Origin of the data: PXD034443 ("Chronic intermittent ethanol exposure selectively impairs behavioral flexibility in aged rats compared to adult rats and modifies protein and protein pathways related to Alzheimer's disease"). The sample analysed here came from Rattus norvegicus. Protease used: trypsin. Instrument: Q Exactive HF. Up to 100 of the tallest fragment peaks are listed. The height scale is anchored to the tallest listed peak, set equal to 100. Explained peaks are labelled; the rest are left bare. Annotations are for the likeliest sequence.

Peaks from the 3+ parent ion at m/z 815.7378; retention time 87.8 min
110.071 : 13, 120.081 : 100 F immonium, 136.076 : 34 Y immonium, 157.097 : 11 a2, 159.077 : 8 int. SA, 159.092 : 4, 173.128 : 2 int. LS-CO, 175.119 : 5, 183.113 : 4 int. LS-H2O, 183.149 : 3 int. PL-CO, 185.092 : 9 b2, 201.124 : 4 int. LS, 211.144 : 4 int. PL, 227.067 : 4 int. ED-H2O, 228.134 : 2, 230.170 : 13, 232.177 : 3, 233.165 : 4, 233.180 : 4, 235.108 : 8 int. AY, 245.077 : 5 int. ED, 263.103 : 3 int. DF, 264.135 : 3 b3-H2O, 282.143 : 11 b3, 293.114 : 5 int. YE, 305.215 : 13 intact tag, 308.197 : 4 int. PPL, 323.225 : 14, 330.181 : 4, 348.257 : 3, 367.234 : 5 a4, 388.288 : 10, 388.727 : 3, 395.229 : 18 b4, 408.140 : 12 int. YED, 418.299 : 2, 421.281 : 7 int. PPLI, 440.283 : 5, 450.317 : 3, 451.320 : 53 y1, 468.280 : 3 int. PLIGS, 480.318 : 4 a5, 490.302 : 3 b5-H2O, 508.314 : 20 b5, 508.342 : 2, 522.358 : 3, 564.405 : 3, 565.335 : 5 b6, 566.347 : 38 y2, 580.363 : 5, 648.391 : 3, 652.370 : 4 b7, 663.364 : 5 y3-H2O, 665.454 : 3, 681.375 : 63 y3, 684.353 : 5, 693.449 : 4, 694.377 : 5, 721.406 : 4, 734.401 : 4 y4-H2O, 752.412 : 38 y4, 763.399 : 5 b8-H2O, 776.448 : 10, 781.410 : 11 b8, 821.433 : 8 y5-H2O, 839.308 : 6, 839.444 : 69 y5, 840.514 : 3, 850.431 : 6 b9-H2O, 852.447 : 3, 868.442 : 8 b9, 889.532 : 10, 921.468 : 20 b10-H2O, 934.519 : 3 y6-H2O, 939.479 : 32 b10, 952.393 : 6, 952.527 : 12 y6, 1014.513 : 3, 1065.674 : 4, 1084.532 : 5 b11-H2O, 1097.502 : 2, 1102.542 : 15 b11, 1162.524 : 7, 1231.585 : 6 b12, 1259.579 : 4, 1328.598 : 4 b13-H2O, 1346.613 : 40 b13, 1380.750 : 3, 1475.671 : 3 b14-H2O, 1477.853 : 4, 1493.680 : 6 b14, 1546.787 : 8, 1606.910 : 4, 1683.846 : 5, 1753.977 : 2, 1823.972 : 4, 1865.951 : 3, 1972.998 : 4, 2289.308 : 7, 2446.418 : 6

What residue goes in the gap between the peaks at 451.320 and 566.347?
The gap equals 115.027 and corresponds to aspartate (D), which has a residue mass of 115.027.

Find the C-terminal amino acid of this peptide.
K, lysine.

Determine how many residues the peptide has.
Its length is 20 residues.

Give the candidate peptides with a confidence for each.
#1 SPPLIGSESAYEDFLSADDK(+304.21)	99%

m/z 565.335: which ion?
Peak m/z 565.335 -> b6: the first 6 residues (SPPLIG), charge 1+.

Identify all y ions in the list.
y1, y2, y3, y4, y5 and y6.

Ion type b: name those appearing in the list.
b2, b3, b4, b5, b6, b7, b8, b9, b10, b11, b12, b13 and b14.

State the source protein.
Microtubule-associated protein 1B (Map1b, P15205), residues 1393 to 1412.